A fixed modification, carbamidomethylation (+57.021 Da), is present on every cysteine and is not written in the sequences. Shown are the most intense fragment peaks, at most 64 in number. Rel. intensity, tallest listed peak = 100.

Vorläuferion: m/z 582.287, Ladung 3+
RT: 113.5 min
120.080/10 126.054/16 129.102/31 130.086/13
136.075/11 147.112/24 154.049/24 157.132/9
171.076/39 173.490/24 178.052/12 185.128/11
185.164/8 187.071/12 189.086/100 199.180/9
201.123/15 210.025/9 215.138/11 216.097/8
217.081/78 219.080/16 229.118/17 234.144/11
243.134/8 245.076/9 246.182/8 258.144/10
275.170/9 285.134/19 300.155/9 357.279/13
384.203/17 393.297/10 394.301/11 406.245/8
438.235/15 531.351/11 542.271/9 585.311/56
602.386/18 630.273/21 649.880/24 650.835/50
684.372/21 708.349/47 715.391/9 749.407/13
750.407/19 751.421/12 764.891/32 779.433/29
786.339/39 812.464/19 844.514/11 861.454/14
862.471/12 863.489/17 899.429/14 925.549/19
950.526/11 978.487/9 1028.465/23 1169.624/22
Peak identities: y1+ (147.112) | y2+ (275.170) | y3+ (438.235) | y4+ (585.311) | y5+ (684.372) | y6+ (812.464) | y7+ (925.549) | y9+ (1169.624) | y10++ (650.835) | y11++ (708.349) | y12++ (764.891) | b2+ (217.081) | y1-H2O+ (129.102) | y1-NH3+ (130.086) | y2-NH3+ (258.144) | a2+ (189.086) | ID-CO internal (201.123) | EI-CO internal (215.138) | ID internal (229.118) | EI internal (243.134) | N[Deamidated]E internal (245.076) | imm. F (120.080) | imm. Y (136.075)
Best match: SEIDMN[Deamidated]EIKVFYQK (0.98)
Modified residues: deamidation on N6 | Chemical formula: C78H121N17O26S | Theoretical neutral mass: 1743.8389 Da | Share of listed intensity explained: 50% | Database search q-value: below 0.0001 | Protein: Annexin A1 (Anxa1, P10107) | Order not fixed by the main ion series: S1-E2, N6-E7

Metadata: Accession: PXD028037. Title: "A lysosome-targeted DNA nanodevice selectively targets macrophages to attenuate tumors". The biological material was derived from Mus musculus. The protease here was trypsin. Instrument: Orbitrap Fusion Lumos, HCD.